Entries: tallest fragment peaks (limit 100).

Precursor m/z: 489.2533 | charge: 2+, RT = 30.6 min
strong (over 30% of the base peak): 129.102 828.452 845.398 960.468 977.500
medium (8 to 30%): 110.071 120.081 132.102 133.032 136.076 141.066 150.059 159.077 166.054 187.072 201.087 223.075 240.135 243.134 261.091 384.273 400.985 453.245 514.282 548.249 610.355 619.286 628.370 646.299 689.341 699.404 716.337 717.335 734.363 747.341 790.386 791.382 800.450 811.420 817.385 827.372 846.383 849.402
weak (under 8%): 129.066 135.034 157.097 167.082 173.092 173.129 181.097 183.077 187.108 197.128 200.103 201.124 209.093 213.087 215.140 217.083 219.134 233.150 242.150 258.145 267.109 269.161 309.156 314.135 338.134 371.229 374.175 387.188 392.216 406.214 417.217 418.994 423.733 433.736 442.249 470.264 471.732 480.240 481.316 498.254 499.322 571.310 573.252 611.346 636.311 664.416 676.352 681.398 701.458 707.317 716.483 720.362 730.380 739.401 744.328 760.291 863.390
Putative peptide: KEKLEAEM (0.99)
Modified residues: none; Theoretical neutral mass: 976.4899 Da; Precursor mass error: +2.2 ppm; Bonds covered: 6 of 7; Order not fixed by the main ion series: K3-L4
Peak annotations: 150.059 is y1; 720.362 is y6; 849.402 is y7; 258.145 is b2; 499.322 is b4; 628.370 is b5; 699.404 is b6; 828.452 is b7; 261.091 is y2-H2O; 240.135 is b2-H2O; 481.316 is b4-H2O; 610.355 is b5-H2O; 611.346 is b5-NH3; 681.398 is b6-H2O; 811.420 is b7-NH3; 406.214 is b7-NH3++; 800.450 is a7; 977.500 is precursor

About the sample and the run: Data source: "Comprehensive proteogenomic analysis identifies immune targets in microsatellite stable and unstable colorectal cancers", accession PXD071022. Sample source (organism): Homo sapiens. Conditions of this sample: material: primary tumor tissue (large intestine); clinical group: colorectal adenocarcinoma; extract: HLA class I peptides (W6/32 immunoprecipitation). The peptides were measured without protease digestion. The mass spectrometer was Orbitrap Ascend.